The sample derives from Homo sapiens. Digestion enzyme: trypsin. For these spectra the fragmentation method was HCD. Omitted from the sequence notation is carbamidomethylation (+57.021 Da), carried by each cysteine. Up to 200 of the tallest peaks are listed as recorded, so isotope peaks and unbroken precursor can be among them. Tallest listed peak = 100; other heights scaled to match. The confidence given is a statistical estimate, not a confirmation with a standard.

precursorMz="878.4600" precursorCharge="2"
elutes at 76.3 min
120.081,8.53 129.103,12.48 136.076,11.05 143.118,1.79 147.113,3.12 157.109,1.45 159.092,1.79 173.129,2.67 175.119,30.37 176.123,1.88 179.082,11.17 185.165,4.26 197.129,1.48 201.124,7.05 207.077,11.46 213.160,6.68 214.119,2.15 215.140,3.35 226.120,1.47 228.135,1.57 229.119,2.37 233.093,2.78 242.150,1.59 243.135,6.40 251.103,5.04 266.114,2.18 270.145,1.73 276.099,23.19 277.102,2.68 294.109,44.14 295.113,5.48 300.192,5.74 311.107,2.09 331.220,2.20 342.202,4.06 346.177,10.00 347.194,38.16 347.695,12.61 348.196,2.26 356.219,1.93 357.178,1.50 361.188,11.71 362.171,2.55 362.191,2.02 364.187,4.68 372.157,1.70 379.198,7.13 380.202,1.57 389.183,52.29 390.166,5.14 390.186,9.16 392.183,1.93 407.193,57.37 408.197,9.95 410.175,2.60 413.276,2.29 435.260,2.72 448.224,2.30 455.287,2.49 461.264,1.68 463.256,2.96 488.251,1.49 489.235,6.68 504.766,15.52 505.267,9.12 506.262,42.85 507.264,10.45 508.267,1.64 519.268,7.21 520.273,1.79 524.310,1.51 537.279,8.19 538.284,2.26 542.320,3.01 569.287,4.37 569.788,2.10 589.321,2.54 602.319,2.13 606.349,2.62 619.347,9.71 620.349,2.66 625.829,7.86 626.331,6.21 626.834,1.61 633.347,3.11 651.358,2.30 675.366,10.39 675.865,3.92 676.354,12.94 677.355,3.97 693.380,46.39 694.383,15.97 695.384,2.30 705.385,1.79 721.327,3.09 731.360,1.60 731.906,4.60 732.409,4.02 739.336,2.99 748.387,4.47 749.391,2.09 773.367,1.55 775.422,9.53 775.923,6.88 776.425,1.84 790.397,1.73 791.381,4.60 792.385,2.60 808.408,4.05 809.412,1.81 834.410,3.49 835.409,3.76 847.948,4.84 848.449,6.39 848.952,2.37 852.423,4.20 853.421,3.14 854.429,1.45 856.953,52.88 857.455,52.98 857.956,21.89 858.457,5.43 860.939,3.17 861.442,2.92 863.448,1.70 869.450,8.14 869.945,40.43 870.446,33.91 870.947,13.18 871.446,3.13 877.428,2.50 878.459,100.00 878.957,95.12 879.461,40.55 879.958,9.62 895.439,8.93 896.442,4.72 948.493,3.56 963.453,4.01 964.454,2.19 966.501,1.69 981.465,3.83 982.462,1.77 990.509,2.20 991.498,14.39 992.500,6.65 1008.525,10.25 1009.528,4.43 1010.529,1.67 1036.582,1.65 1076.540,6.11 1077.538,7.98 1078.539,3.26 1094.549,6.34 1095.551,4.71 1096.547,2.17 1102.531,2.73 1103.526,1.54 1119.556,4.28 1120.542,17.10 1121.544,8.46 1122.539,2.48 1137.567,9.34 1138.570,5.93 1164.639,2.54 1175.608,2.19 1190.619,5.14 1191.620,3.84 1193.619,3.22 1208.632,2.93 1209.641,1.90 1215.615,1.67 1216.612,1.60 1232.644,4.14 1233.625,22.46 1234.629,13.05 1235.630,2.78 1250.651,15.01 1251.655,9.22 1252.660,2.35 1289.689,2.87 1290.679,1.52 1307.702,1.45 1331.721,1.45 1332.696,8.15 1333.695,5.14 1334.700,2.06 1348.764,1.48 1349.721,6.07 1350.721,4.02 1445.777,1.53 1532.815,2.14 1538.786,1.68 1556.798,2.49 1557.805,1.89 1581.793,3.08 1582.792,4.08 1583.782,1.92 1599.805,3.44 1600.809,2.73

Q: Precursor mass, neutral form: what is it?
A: 1754.905 Da, which is the difference m/z − 1.00728 multiplied by 2.

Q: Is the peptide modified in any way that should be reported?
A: Yes, the peptide has carbamylation on the N-terminus.

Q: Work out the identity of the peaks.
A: 175.12 = y1 +R; 331.22 = y2 +R; 606.35 = y5 +GAF; 693.38 = y6 +S; 808.41 = y7 +D; 895.44 = y8 +S; 448.22 = y8++; 1008.53 = y9 +L; 504.77 = y9++; 1137.57 = y10 +E; 569.29 = y10++; 1250.65 = y11 +L; 625.83 = y11++; 1349.72 = y12 +V; 675.37 = y12++; 731.91 = y13++ +L; 775.42 = y14++ +S; 207.08 = b1 +[Carbamyl]-Y; 294.11 = b2 +S; 407.19 = b3 +L; 506.26 = b4 +V; 619.35 = b5 +L; 748.39 = b6 +E; 1581.79 = b14; 157.11 = y1-H2O; 461.26 = y3-NH3; 589.32 = y5-NH3; 676.35 = y6-NH3; 790.40 = y7-H2O; 791.38 = y7-NH3; 990.51 = y9-H2O; 991.50 = y9-NH3; 1119.56 = y10-H2O; 1120.54 = y10-NH3; 1232.64 = y11-H2O; 1233.63 = y11-NH3; 1331.72 = y12-H2O; 1332.70 = y12-NH3; 1445.78 = y13-NH3; 1532.82 = y14-NH3; 276.10 = b2-H2O; 389.18 = b3-H2O; 488.25 = b4-H2O; 179.08 = a1; 266.11 = a2; 379.20 = a3; 869.45 = precursor-H2O++; 869.95 = precursor-NH3++; 878.46 = precursor++; 173.13 = int. SL-CO; 185.17 = int. LV-CO; 201.12 = int. SL; 213.16 = int. LV; 215.14 = int. LE-CO; 243.14 = int. LE; 300.19 = int. SLV; 342.20 = int. VLE; 356.22 = int. LEL; 413.28 = int. SLVL; 455.29 = int. LVLE; 120.08 = imm(F); 136.08 = imm(Y); 176.12 = y1 isotope; 277.10 = b2-H2O isotope; 295.11 = b2 isotope; 380.20 = a3 isotope; 390.19 = b3-H2O isotope; 408.20 = b3 isotope; 505.27 = y9++ isotope; 507.26 = b4 isotope; 508.27 = b4 2nd isotope; 569.79 = y10++ isotope; 620.35 = b5 isotope; 626.33 = y11++ isotope; 626.83 = y11++ 2nd isotope; 675.87 = y12++ isotope; 677.36 = y6-NH3 isotope; 694.38 = y6 isotope; 695.38 = y6 2nd isotope; 732.41 = y13++ isotope; 749.39 = b6 isotope; 775.92 = y14++ isotope; 776.43 = y14++ 2nd isotope; 792.39 = y7-NH3 isotope; 809.41 = y7 isotope; 870.45 = precursor-NH3++ isotope; 870.95 = precursor-NH3++ 2nd isotope; 871.45 = precursor-NH3++ 3rd isotope; 878.96 = precursor++ isotope; 879.46 = precursor++ 2nd isotope; 879.96 = precursor++ 3rd isotope; 896.44 = y8 isotope; 992.50 = y9-NH3 isotope; 1009.53 = y9 isotope; 1010.53 = y9 2nd isotope; 1121.54 = y10-NH3 isotope; 1122.54 = y10-NH3 2nd isotope; 1138.57 = y10 isotope; 1234.63 = y11-NH3 isotope; 1235.63 = y11-NH3 2nd isotope; 1251.66 = y11 isotope; 1252.66 = y11 2nd isotope; 1333.70 = y12-NH3 isotope; 1334.70 = y12-NH3 2nd isotope; 1350.72 = y12 isotope; 1582.79 = b14 isotope

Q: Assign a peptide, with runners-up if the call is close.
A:
1. [Carbamyl]-YSLVLELSDSGAFRR: secure, 99%

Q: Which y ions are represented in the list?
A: y1, y2, y5, y6, y7, y8, y9, y10, y11, y12, y13 and y14.